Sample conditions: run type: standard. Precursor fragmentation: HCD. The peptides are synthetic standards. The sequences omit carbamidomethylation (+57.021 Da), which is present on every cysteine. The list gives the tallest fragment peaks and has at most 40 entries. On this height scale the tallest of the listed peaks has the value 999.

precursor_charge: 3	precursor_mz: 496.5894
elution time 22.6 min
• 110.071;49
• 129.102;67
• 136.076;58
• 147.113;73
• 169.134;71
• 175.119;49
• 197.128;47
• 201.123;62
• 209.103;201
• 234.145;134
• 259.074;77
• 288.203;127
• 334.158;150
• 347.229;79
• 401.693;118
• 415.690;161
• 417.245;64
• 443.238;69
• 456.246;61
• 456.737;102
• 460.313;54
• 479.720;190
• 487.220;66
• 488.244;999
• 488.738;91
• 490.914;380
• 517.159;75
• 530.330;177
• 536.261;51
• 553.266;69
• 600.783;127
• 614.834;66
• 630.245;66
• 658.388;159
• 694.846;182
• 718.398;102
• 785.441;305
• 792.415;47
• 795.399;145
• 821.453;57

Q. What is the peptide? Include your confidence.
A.
  VCRHNYQLELR (0.99)

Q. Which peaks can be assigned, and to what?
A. 110.071 -> immonium H, 136.076 -> immonium Y, 175.119 -> y1, 288.203 -> y2, 334.158 -> b5++, 415.690 -> b6++, 417.245 -> y3, 479.720 -> b7++, 490.914 -> precursor-NH3+++, 530.330 -> y4, 536.261 -> b8++, 553.266 -> b4, 600.783 -> b9++, 614.834 -> y9++, 658.388 -> y5, 694.846 -> y10++, 821.453 -> y6

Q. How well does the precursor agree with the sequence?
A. Since the calculated m/z is 496.5894, the error works out to 0.0 ppm.

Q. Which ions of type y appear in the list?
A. y1, y2, y3, y4, y5, y6, y9 and y10.

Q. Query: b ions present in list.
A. b4, b5, b6, b7, b8 and b9.